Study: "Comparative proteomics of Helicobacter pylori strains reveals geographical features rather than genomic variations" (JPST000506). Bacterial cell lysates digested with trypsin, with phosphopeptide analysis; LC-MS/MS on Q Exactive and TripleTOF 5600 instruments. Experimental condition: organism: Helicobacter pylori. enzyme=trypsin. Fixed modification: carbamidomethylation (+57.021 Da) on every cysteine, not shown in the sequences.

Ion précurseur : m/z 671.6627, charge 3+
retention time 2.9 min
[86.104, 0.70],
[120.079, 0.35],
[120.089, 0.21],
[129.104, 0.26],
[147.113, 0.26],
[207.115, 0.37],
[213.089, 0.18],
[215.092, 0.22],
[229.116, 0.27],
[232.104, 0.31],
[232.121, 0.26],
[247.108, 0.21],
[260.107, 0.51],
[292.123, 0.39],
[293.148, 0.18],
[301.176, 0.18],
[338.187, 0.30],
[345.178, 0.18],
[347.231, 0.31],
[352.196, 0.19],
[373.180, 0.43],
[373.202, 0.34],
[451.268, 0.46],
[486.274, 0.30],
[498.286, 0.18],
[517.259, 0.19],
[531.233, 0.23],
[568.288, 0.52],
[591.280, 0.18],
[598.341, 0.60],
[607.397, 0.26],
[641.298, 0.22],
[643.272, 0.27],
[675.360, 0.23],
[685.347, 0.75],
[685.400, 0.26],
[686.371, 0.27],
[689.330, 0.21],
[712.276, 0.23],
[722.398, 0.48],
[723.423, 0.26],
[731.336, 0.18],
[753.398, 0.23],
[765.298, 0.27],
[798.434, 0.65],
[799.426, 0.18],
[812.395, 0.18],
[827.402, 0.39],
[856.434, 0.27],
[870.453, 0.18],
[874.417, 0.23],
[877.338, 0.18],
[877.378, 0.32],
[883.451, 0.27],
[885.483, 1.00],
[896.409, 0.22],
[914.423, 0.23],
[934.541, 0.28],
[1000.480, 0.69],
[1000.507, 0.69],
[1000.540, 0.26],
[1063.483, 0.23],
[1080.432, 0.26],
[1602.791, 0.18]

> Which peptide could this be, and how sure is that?
CVLLPDESVDSLSFLYR - almost certain

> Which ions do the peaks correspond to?
120.08 imm(F), 260.11 b2, 338.19 y2, 451.27 y3, 486.27 b4, 598.34 y4, 812.40 y14-NH3²⁺, 827.40 b7, 885.48 y7, 896.41 b8-H2O, 914.42 b8, 1000.51 y8

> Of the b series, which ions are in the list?
b2, b4, b7 and b8.